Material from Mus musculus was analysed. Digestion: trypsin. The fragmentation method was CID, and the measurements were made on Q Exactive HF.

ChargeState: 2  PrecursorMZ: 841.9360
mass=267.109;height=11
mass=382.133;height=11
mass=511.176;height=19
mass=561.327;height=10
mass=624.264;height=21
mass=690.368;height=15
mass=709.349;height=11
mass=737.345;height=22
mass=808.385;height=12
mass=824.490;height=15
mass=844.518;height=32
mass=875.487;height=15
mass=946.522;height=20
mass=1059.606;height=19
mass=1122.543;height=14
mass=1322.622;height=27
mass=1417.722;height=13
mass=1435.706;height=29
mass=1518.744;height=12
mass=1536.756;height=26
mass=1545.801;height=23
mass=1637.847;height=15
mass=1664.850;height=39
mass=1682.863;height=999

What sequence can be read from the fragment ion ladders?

The precursor's neutral mass is 1681.857 Da, given m/z 841.9360 and charge 2+.

With water plus a proton (19.018) as the starting point, the y ladder from the C-terminus reads:
y ion 561.327: +542.309 = a gap of unknown composition
y ion 690.368: +129.041 = E
y ion 875.487: +185.119 = K(+57.02)
y ion 946.522: +71.035 = A
y ion 1059.606: +113.084 = L/I
y ion 1545.801: +486.195 = a gap of unknown composition
From the last y ion to the intact peptide (MH+): 137.06 = H

b ladder (N-terminus first), start = proton (1.007):
b2 267.109: +266.102 = a mass that would fit E + H
b3 382.133: +115.024 = D
b4 511.176: +129.043 = E
b5 624.264: +113.088 = L/I
b6 737.345: +113.081 = L/I
b7 808.385: +71.040 = A
b9 1122.543: +314.158 = a mass that would fit K + W
b11 1322.622: +200.079 = a mass that would fit A + E
b12 1435.706: +113.084 = L/I
b13 1536.756: +101.050 = T
Difference between MH+ less water and the last b ion: 128.10 = K

From b 267.109, y 1545.801 and the neutral mass: 129.04 = E

These singly charged ions give only part of the sequence: HEDELLAK[Carbamidomethyl]E{200.079}LTK. I and L are not distinguished.

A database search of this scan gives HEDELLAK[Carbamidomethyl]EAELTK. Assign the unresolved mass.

200.079: AE, 200.080 by calculation
Whole peptide: calculated 1681.852 Da, measured 1681.857.

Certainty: 85%
Marked peaks: 267.11 b2 | 382.13 b3 | 511.18 b4 | 561.33 y5 | 624.26 b5 | 690.37 y6 | 709.35 b12-H2O^2 | 737.35 b6 | 808.39 b7 | 875.49 y7 | 946.52 y8 | 1059.61 y9 | 1122.54 b9 | 1322.62 b11 | 1435.71 b12 | 1518.74 b13-H2O | 1536.76 b13 | 1545.80 y13 | 1682.86 p